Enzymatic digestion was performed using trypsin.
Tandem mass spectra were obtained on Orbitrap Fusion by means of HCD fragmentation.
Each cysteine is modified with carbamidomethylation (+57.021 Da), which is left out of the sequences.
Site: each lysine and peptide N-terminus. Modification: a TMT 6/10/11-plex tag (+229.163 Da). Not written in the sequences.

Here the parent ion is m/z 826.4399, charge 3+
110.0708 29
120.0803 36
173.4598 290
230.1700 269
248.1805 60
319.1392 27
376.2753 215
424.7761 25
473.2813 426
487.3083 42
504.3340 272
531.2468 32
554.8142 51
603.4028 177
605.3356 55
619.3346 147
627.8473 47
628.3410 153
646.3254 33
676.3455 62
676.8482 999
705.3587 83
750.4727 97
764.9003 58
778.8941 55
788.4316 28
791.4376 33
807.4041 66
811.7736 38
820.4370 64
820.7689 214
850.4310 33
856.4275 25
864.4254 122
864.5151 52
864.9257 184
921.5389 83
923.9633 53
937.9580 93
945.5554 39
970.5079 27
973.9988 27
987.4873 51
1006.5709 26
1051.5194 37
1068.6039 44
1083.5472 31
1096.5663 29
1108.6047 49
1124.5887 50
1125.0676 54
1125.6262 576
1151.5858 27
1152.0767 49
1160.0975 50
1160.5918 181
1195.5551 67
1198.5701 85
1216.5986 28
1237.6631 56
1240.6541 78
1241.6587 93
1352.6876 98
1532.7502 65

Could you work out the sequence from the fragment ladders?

The precursor ion (m/z 826.4399, charge 3+) has a neutral mass of 2476.298 Da.

y ladder as read from the C-terminus, with water plus a proton (19.018) as the base:
y1 376.2753: +357.2575 = K(+229.16)
y2 504.3340: +128.0587 = Q
y3 603.4028: +99.0688 = V
y4 750.4727: +147.0699 = F
y5 864.5151: +114.0424 = N
y6 921.5389: +57.0238 = G
y7 1068.6039: +147.0650 = F
y8 1125.6262: +57.0223 = G
y9 1240.6541: +115.0279 = maybe D
y11 1532.7502: +292.0961 = perhaps E + Y (order unknown)
Step from the final y ion to the whole peptide (MH+): 944.55 = a stretch that the mass alone does not identify

b ions, from the N-terminus, starting at a proton (1.007):
b(n) 945.5554: +944.5481 = a stretch that the mass alone does not identify
b(n) 1237.6631: +292.1077 = perhaps E + Y (order unknown)
b(n) 1352.6876: +115.0245 = maybe D

So far the sequence reads {944.5481}{292.1077}{115.0245}GFGNFVQK, with masses in place of the unread parts.

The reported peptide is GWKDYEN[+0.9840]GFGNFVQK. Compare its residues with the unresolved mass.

Gap 944.5481 -> [+229.1629]-GWK[+229.1629]D (944.549)
Gap 292.1077 -> YE (292.106)
Gap 115.0245 -> N[+0.9840] (115.027)
Calculated mass 2476.300 Da; observed 2476.298 Da.

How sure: 0.99
Assigned peaks: 120.08 is F immonium | 230.17 is intact tag | 319.14 is int. FGN | 376.28 is y1+ | 473.28 is b4++ | 487.31 is y2-NH3+ | 504.33 is y2+ | 554.81 is b5++ | 603.40 is y3+ | 619.33 is b6++ | 676.35 is y10-H2O++ | 676.85 is b7++ | 705.36 is b8++ | 750.47 is y4+ | 778.89 is b9++ | 807.40 is b10++ | 820.44 is prec-H2O+++ | 820.77 is prec-NH3+++ | 864.43 is b11++ | 864.52 is y5+ | 864.93 is b11++ isotope | 921.54 is y6+ | 937.96 is b12++ | 945.56 is b4+ | 987.49 is b13++ | 1051.52 is b14++ | 1068.60 is y7+ | 1125.63 is y8+ | 1237.66 is b6+ | 1240.65 is y9+ | 1241.66 is y9+ isotope | 1352.69 is b7+ | 1532.75 is y11+